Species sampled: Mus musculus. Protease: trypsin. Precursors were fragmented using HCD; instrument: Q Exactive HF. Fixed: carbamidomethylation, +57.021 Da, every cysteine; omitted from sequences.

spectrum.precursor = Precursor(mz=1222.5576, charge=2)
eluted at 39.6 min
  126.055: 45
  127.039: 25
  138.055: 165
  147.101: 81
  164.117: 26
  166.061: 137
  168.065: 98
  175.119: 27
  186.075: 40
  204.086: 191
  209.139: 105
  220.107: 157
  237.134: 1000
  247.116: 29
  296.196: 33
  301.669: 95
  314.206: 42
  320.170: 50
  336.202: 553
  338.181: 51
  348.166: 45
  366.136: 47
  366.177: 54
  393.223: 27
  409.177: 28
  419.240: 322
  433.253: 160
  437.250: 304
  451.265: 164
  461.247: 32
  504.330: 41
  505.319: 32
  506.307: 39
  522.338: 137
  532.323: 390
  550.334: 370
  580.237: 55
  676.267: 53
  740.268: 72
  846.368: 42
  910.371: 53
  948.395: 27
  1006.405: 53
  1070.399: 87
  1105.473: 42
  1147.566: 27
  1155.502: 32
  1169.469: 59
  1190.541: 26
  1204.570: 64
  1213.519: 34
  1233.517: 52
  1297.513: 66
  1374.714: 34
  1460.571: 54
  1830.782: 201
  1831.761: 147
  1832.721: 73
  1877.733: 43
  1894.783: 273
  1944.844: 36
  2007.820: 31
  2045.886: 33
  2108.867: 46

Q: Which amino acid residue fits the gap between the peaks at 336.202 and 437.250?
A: The match is threonine (T): gap 101.048, residue mass 101.048.

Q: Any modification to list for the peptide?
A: Yes - oxidation on M20.

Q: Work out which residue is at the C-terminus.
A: Lysine [K].

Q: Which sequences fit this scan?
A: VHVTLPSSYYGAVCGLCGNM[Oxidation]DK
Confidence: almost certain, 99%

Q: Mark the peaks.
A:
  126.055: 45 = n/a
  127.039: 25 = n/a
  138.055: 165 = n/a
  147.101: 81 = n/a
  164.117: 26 = n/a
  166.061: 137 = n/a
  168.065: 98 = n/a
  175.119: 27 = n/a
  186.075: 40 = n/a
  204.086: 191 = n/a
  209.139: 105 = a2
  220.107: 157 = n/a
  237.134: 1000 = b2
  247.116: 29 = n/a
  296.196: 33 = int VTL-H2O
  301.669: 95 = n/a
  314.206: 42 = int VTL
  320.170: 50 = int HVT-H2O
  336.202: 553 = b3
  338.181: 51 = int HVT
  348.166: 45 = n/a
  366.136: 47 = n/a
  366.177: 54 = n/a
  393.223: 27 = n/a
  409.177: 28 = y3
  419.240: 322 = b4-H2O
  433.253: 160 = n/a
  437.250: 304 = b4
  451.265: 164 = int HVTL
  461.247: 32 = n/a
  504.330: 41 = n/a
  505.319: 32 = n/a
  506.307: 39 = n/a
  522.338: 137 = a5
  532.323: 390 = b5-H2O
  550.334: 370 = b5
  580.237: 55 = y5
  676.267: 53 = y6-CH4SO
  740.268: 72 = y6
  846.368: 42 = y8-CH4SO
  910.371: 53 = y8
  948.395: 27 = n/a
  1006.405: 53 = y9-CH4SO
  1070.399: 87 = y9
  1105.473: 42 = y10-CH4SO
  1147.566: 27 = b10
  1155.502: 32 = n/a
  1169.469: 59 = y10
  1190.541: 26 = n/a
  1204.570: 64 = n/a
  1213.519: 34 = n/a
  1233.517: 52 = n/a
  1297.513: 66 = y12
  1374.714: 34 = b13
  1460.571: 54 = y13
  1830.782: 201 = y17-CH4SO
  1831.761: 147 = n/a
  1832.721: 73 = n/a
  1877.733: 43 = y17-NH3
  1894.783: 273 = y17
  1944.844: 36 = n/a
  2007.820: 31 = n/a
  2045.886: 33 = n/a
  2108.867: 46 = y19

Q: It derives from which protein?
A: Mucin-2 (Fcgbpl1, E9PVG8), residues 1378 to 1399.

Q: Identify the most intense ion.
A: The peak at m/z 237.134 is the ion b2, which here means the first 2 residues (VH), charge 1+.

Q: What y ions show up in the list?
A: y3, y5, y6, y8, y9, y10, y12, y13, y17 and y19.

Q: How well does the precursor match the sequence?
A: Calculation gives m/z 1222.5558, hence an error of +1.5 ppm.